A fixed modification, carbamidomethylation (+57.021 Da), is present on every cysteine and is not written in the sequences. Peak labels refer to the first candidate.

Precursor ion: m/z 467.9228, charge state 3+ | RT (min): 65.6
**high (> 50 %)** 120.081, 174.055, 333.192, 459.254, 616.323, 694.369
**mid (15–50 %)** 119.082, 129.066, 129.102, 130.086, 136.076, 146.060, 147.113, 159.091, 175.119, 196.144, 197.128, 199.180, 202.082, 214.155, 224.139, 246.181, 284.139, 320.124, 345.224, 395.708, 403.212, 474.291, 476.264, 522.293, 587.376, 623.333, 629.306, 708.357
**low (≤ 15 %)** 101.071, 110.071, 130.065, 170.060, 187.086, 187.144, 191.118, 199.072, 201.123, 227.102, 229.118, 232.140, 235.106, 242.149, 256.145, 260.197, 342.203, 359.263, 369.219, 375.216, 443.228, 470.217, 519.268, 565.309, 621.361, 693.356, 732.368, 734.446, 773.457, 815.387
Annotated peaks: 147.113: y1 +K | 246.181: y2 +V | 359.263: y3 +I | 474.291: y4 +D | 587.376: y5 +I | 773.457: y6 +W | 403.212: b3 +M[Oxidation]RV | 629.306: b5 +PE | 815.387: b6 +W | 129.102: y1-H2O | 130.086: y1-NH3 | 565.309: b5-CH4SO | 375.216: a3 | 159.091: imm W
Likeliest peptide: M[Oxidation]RVPEWIDIVK 99%
Modifications: oxidation on M1 | Molecular formula: C64H104N16O17S | Precursor mass error: -1.5 ppm | Source protein: 40S ribosomal protein S19a (100113728, A0A7M7G3M2) | Protein positions: 28-38 | Neutral mass: 1400.747 Da | Order not fixed by the main ion series: M1-V3, P4-E5
Another precursor seems to contribute: QLAFMLGR, charge 2, m/z 468.26; its peaks: 175.119: y1 | 232.140: y2 | 242.149: b2 | 345.224: y3 | 476.264: y4 | 623.333: y5 | 694.369: y6

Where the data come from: The sample derives from Nasonia vitripennis. Protein cleavage by trypsin. Instrument for these spectra: Q Exactive HF.